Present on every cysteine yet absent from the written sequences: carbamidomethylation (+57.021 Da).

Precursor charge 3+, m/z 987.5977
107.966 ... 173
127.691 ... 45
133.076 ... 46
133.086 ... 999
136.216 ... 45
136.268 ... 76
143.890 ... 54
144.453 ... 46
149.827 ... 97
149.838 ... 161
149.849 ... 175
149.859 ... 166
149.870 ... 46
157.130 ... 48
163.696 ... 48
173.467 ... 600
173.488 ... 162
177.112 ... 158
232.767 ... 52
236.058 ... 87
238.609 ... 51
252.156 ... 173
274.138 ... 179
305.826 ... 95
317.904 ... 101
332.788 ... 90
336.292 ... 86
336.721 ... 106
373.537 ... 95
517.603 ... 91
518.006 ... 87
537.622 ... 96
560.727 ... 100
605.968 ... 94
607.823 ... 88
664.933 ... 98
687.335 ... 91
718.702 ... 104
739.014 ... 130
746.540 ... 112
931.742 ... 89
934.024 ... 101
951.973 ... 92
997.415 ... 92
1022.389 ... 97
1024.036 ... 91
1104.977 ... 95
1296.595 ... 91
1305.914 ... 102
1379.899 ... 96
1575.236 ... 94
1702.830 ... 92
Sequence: unidentified
Neutral mass: 2959.771 Da

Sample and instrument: Organism(s): Mus musculus. Tissue ground in liquid nitrogen, lysed in 8 M urea with protease inhibitors and sonicated; proteins digested and ubiquitinated peptides enriched for label-free quantitative ubiquitomics on an Orbitrap Fusion. Conditions of this sample: material: liver tissue; health: tumour-adjacent tissue. For digestion, trypsin was used. Acquisition: HCD on Orbitrap Fusion.